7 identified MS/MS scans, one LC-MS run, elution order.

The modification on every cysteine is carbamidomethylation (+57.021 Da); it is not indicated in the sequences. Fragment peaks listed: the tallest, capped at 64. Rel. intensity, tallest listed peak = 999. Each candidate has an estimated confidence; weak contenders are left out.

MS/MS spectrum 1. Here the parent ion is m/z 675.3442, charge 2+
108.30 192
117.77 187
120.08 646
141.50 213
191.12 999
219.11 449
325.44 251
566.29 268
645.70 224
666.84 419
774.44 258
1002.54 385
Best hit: AFENNDEVRKK
Match confidence: 90%
Could also be: nothing close
Modified residues: none
Theoretical neutral mass: 1348.6735 Da
Error: +0.2 ppm
Assignments:
* 774.44 = y6
* 1002.54 = y8
* 566.29 = y9^2
* 219.11 = b2
* 191.12 = a2
* 666.84 = precursor-NH3^2
* 120.08 = imm(F)

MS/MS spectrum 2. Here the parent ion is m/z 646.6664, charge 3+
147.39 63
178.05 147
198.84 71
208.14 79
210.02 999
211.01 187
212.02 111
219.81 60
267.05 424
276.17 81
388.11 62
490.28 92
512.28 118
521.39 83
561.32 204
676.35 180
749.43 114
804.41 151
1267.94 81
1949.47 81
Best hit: LDKAHALQEQQDAMIAR
Match confidence: 90%
Could also be: nothing close
Modified residues: none
Theoretical neutral mass: 1936.9789 Da
Error: -0.8 ppm
Assignments:
* 490.28 = y4
* 561.32 = y5
* 676.35 = y6
* 804.41 = y7
* 749.43 = b7

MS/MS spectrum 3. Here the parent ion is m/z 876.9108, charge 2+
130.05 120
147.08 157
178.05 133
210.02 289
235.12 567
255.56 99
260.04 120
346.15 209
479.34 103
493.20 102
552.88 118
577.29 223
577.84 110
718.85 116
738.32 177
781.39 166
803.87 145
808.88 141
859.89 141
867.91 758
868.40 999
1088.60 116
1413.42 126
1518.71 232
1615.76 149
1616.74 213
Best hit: HPEEGPRQNMPYGLQ
Match confidence: 90%
Could also be: nothing close
Modified residues: none
Theoretical neutral mass: 1751.8050 Da
Error: +1.2 ppm
Assignments:
* 147.08 = y1
* 577.29 = y5
* 1518.71 = y13
* 1615.76 = y14
* 235.12 = b2
* 493.20 = b4
* 803.87 = b14^2
* 130.05 = y1-NH3
* 346.15 = b3-H2O
* 738.32 = b13-H2O^2
* 867.91 = precursor-H2O^2
* 868.40 = precursor-NH3^2

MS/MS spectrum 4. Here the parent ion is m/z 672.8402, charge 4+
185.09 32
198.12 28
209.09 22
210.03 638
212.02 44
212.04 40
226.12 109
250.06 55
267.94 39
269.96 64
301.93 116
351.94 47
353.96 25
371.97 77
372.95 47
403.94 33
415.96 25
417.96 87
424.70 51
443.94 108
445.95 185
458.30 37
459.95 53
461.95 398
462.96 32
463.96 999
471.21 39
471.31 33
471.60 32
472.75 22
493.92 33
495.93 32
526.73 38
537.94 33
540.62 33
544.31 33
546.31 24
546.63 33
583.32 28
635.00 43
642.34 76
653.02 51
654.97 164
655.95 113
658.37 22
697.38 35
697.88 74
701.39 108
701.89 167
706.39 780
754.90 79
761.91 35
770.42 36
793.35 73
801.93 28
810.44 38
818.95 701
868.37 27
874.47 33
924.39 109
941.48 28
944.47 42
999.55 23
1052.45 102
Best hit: SPYKEMGMQPQPNLAPRYEARPK
Match confidence: 90%
Could also be: nothing close
Modified residues: none
Theoretical neutral mass: 2687.3312 Da
Error: +0.2 ppm
Assignments:
* 471.31 = y4
* 544.31 = y9^2
* 706.39 = y12^2
* 770.42 = y13^2
* 818.95 = y14^2
* 546.31 = y14^3
* 185.09 = b2
* 793.35 = b7
* 924.39 = b8
* 1052.45 = b9
* 526.73 = b9^2
* 583.32 = y5-NH3
* 999.55 = y8-NH3
* 697.38 = y12-H2O^2
* 697.88 = y12-NH3^2
* 761.91 = y13-NH3^2
* 810.44 = y14-NH3^2
* 874.47 = y15-NH3^2

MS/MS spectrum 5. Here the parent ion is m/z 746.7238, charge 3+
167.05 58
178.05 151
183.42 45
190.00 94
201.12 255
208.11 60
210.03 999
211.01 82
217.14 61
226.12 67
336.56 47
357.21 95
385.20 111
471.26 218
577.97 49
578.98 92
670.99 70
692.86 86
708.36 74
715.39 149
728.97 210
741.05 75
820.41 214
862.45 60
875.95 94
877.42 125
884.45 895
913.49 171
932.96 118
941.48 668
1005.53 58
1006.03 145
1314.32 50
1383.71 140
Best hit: DLKNPMRPPEFPTPWERK
Match confidence: 90%
Could also be: nothing close
Modified residues: none
Theoretical neutral mass: 2237.1415 Da
Error: +3.6 ppm
Assignments:
* 715.39 = y5
* 913.49 = y7
* 1383.71 = y11
* 884.45 = y14^2
* 941.48 = y15^2
* 1005.53 = y16^2
* 357.21 = b3
* 471.26 = b4
* 932.96 = y15-NH3^2
* 201.12 = a2
* 741.05 = precursor-NH3^3
* 385.20 = int. PMR

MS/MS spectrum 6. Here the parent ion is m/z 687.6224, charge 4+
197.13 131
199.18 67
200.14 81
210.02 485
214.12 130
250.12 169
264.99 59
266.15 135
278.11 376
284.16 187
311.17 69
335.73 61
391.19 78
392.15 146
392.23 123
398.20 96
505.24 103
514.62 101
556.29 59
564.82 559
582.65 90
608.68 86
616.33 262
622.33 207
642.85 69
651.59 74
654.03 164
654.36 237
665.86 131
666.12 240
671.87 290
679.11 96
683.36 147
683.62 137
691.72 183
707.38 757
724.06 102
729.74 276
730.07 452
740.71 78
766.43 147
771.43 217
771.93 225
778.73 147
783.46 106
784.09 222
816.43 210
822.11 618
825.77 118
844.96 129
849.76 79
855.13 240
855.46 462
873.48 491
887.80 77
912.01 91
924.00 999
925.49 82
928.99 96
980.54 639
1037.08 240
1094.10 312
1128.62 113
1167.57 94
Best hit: SPVNYNLLTGFKAVDTMIPIGRGQR
Match confidence: 99%
Could also be: nothing close
Modified residues: none
Theoretical neutral mass: 2746.4589 Da
Error: +0.6 ppm
Assignments:
* 783.46 = y7
* 392.23 = y7^2
* 1128.62 = y10
* 564.82 = y10^2
* 622.33 = y11^2
* 671.87 = y12^2
* 707.38 = y13^2
* 771.43 = y14^2
* 514.62 = y14^3
* 844.96 = y15^2
* 873.48 = y16^2
* 582.65 = y16^3
* 924.00 = y17^2
* 616.33 = y17^3
* 980.54 = y18^2
* 654.03 = y18^3
* 1037.08 = y19^2
* 691.72 = y19^3
* 1094.10 = y20^2
* 729.74 = y20^3
* 784.09 = y21^3
* 822.11 = y22^3
* 855.13 = y23^3
* 665.86 = y24^4
* 284.16 = b3
* 398.20 = b4
* 556.29 = y5-NH3
* 766.43 = y7-NH3
* 266.15 = b3-H2O
* 683.36 = precursor-NH3^4
* 197.13 = int. PV
* 200.14 = int. KA
* 214.12 = int. VN
* 250.12 = int. NY-CO
* 278.11 = int. NY
* 311.17 = int. PVN
* 391.19 = int. YNL
* 392.15 = int. NYN
* 505.24 = int. NYNL
* 654.36 = y18^3 iso1
* 666.12 = y24^4 iso1
* 683.62 = precursor-NH3^4 iso1
* 730.07 = y20^3 iso1
* 771.93 = y14^2 iso1
* 855.46 = y23^3 iso1

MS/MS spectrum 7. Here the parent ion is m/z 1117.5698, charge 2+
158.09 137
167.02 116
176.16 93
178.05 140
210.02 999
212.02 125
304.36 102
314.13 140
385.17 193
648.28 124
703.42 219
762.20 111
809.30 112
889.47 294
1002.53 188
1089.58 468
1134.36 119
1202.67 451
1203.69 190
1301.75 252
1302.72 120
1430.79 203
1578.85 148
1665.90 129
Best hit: NAPSEASFEVLSLADSQSLLR
Match confidence: 90%
Could also be: nothing close
Modified residues: none
Theoretical neutral mass: 2233.1226 Da
Error: +1.1 ppm
Assignments:
* 703.42 = y6
* 889.47 = y8
* 1089.58 = y10
* 1202.67 = y11
* 1301.75 = y12
* 1430.79 = y13
* 158.09 = a2
* 314.13 = int. PSE
* 385.17 = int. APSE

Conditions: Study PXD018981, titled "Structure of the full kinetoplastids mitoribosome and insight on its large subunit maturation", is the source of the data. The study covers Leishmania tarentolae and Trypanosoma cruzi cruzi. Digestion protease: trypsin. Instrument = Q Exactive.